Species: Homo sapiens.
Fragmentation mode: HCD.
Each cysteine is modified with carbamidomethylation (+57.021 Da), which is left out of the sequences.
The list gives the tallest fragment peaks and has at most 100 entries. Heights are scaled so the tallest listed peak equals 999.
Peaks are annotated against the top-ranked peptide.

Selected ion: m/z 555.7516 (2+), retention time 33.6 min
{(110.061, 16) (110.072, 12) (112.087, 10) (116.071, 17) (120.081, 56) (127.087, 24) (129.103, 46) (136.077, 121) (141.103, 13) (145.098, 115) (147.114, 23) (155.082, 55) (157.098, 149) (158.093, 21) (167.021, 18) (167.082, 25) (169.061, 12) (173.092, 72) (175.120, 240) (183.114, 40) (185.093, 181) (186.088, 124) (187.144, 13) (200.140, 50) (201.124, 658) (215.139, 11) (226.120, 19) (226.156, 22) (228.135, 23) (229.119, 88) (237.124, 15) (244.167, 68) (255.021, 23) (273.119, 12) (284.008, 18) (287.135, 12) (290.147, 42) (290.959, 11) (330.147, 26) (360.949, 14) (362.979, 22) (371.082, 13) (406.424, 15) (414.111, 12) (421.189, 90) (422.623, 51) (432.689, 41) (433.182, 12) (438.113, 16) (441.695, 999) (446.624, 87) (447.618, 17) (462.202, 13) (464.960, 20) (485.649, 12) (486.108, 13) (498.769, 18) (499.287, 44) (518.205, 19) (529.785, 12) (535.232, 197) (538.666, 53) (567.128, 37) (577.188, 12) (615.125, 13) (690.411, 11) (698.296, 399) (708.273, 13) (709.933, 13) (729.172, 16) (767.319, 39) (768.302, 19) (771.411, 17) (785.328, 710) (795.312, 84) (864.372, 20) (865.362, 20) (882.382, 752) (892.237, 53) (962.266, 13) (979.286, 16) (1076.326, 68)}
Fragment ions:
112.087: immonium R-NH3
136.077: immonium Y
157.098: PS-CO internal
158.093: y1-NH3+
167.082: PS-H2O internal
175.120: y1+
185.093: PS internal
201.124: a2+
229.119: b2+
273.119: y2-NH3+
290.147: y2+
421.189: y3+
432.689: y7-H2O++
433.182: y7-NH3++
441.695: y7++
462.202: PSYN internal
518.205: y4-NH3+
535.232: y4+
698.296: y5+
708.273: PSYNMD internal
767.319: y6-H2O+
768.302: y6-NH3+
785.328: y6+
864.372: y7-H2O+
865.362: y7-NH3+
882.382: y7+
Sequence: N[Deamidated]LPSYNMDR
Certainty: 99%
Calculated monoisotopic mass: 1109.4812 Da | Mass error: +6.7 ppm | Share of listed intensity explained: 74% | Backbone bonds with an ion: 7 of 8 | From protein: Ubiquitin-associated domain-containing protein 1 (UBAC1, Q9BSL1) | Position in protein: 130-138 | Organism: Homo sapiens | Neutral mass: 1109.489 Da | Order taken from the database: N1-L2